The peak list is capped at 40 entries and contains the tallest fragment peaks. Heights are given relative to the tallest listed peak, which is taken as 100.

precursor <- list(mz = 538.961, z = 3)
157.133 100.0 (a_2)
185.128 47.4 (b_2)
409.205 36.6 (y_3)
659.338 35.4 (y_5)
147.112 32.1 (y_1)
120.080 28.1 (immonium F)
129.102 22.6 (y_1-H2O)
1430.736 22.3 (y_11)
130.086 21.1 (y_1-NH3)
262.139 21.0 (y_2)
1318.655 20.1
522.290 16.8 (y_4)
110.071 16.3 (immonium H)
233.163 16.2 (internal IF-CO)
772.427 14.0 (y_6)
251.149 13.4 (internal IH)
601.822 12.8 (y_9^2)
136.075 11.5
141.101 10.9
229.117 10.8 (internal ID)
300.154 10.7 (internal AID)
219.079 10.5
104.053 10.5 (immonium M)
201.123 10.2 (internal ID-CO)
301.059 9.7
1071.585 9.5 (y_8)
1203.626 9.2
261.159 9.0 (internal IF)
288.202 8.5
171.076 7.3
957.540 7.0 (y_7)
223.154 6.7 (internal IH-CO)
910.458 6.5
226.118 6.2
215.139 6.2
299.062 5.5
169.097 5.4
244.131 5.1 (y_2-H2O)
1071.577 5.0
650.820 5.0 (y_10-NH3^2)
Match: LAIDMNK(cam)IHIFDK (confidence 90%)
Theoretical neutral mass: 1613.8599 Da
Stretches of unproven order: L1-A2, I3-D4

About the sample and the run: Cleaved with trypsin. Measurements were performed with Q Exactive as the instrument. Processing: isotope clusters collapsed and converted to charge 1; other peaks left as measured.